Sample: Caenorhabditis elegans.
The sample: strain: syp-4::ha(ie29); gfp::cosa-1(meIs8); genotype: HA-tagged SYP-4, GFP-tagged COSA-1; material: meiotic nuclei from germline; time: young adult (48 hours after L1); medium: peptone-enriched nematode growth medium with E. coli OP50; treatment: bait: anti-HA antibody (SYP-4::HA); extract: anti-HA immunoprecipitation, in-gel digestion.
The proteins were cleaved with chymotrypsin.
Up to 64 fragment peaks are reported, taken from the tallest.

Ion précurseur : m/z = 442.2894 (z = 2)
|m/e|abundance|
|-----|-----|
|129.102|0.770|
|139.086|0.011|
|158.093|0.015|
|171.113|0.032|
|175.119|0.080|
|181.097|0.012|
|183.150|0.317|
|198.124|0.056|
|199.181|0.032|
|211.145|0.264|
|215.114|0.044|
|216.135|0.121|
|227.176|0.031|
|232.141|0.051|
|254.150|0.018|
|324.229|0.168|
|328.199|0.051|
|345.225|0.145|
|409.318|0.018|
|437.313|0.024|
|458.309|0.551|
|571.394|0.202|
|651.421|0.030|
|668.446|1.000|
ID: SKPIIIGR - 99%
Modified residues: none
Calculated mass: 882.5651 Da
Precursor error: -0.9 ppm
Protein match: Isocitrate dehydrogenase [NADP] (idh-1, H9G2T4)
Organism: Caenorhabditis elegans
Observed mass: 882.564 Da
Assigned peaks: y1 175.119, y2 232.141, y3 345.225, y4 458.309, y5 571.394, y6 668.446, b2 216.135, y1-NH3 158.093, y2-NH3 215.114, y3-NH3 328.199, y6-NH3 651.421, b2-H2O 198.124, IG internal 171.113, PI-CO internal 183.150, II-CO internal 199.181, PI internal 211.145, II internal 227.176, PII internal 324.229, PIII internal 437.313